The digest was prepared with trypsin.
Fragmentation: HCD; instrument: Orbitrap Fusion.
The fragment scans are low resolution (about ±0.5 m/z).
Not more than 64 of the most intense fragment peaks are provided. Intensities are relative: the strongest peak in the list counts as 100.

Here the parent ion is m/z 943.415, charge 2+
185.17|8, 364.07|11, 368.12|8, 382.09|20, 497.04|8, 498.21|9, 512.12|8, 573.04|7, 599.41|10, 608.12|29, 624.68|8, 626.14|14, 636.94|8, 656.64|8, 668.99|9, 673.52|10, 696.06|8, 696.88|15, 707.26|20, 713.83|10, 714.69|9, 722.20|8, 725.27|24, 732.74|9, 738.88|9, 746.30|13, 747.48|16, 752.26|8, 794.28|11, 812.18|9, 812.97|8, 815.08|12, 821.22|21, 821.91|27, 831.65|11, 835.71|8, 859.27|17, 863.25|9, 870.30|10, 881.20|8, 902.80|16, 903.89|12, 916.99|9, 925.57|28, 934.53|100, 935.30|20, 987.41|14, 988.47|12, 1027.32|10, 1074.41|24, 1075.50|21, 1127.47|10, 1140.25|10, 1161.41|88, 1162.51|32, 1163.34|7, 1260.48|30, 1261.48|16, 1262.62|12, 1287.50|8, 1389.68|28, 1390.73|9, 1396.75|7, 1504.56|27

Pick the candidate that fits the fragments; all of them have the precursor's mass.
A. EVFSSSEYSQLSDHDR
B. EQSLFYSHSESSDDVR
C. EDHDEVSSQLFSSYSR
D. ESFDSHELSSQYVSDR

The answer is C, EDHDEVSSQLFSSYSR. Compare the matched b and y ions: 3 for A, 3 for B, 20 for C and 3 for D.

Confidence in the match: 99%
Assignments:
364.07,b3-H2O
382.09,b3
497.04,b4
512.12,y4
599.41,y5
608.12,b5-H2O
626.14,b5
707.26,b6-H2O
725.27,b6
746.30,y6
794.28,b7-H2O
812.18,b7
821.22,y14²⁺
859.27,y7
881.20,b8-H2O
934.53,precursor-H2O²⁺
987.41,y8
1027.32,b9
1074.41,y9
1140.25,b10
1161.41,y10
1162.51,y10+i
1260.48,y11
1261.48,y11+i
1287.50,b11
1389.68,y12
1390.73,y12+i
1504.56,y13